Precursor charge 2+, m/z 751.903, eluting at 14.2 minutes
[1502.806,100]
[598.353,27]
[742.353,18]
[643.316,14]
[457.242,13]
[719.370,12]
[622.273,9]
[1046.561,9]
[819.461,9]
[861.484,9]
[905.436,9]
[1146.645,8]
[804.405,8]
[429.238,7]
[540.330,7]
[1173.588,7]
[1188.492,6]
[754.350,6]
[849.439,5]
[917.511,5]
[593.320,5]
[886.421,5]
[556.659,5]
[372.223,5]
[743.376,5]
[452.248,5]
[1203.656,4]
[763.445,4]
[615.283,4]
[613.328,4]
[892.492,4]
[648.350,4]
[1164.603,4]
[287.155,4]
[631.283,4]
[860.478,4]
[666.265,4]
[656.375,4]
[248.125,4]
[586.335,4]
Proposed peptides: {"[Carbamidomethyl]-GDKVWVYPPEKK": 0.25, "GDK[Carbamidomethyl]VWVYPPEKK": 0.10, "GD[Carbamidomethyl]KVWVYPPEKK": 0.05}
Measured neutral mass: 1501.791 Da
What each peak is (best match):
598.353: y5
860.478: y7 +VY
1046.561: y8 +W
457.242: b4
643.316: b5 +W
905.436: b7 +VY
743.376: parent-NH3++
452.248: int(PPEK)

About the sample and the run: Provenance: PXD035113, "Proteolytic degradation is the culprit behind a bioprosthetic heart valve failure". The sample derives from Homo sapiens. The proteins had been digested by trypsin. The experiment used maXis as its mass spectrometer.